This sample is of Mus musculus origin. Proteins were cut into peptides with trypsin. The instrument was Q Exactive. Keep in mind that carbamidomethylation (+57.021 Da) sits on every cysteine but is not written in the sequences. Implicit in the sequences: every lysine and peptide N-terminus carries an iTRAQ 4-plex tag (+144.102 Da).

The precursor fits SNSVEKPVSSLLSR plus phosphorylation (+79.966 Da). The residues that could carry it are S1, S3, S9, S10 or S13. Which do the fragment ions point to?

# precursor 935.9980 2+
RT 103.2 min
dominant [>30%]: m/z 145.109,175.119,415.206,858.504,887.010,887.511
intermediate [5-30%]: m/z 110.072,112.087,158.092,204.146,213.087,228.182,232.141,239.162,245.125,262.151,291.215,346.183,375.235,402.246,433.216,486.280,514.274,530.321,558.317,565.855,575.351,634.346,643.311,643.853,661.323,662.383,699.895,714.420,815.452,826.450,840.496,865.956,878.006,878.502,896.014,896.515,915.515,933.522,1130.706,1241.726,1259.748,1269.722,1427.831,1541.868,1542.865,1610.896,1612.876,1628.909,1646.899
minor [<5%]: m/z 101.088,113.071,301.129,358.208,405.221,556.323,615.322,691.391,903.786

Localized to S3: SNS(ph)VEKPVSSLLSR. Looking at b1 at 232.141 and b2 at 346.183, the match is with S3, not with S1. Ion evidence (y8 at 858.504, y9 at 1130.706 and y10 at 1259.748) fits S3, not S9. Fits S3, not S10: y8 at 858.504, y9 at 1130.706 and y10 at 1259.748.

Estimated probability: 99%
Fragment annotation: precursor-H3PO4++ M+1 at 887.51; precursor-H3PO4++ at 887.01; y8 at 858.50; y1 at 175.12; b3-H3PO4 at 415.21; cleaved tag at 145.11; b4-H3PO4 at 514.27; y9 at 1130.71; b1 at 232.14; b2 at 346.18; b6-H3PO4 at 915.52; y10 at 1259.75; b5-H3PO4 at 643.31; y6 at 662.38; y12-H3PO4 at 1427.83; imm. R-NH3 at 112.09; y9++ at 565.86; y8-H2O at 840.50; y12-H3PO4++ at 714.42; int. EK at 402.25; y2 at 262.15; a1 at 204.15; y1-NH3 at 158.09; y10-H2O at 1241.73; b11-H3PO4++ at 699.90; y5 at 575.35; y3 at 375.24; y13-H3PO4 M+1 at 1542.87; y13-H3PO4 at 1541.87; y2-NH3 at 245.13; b8-H3PO4++ at 556.32; y3-NH3 at 358.21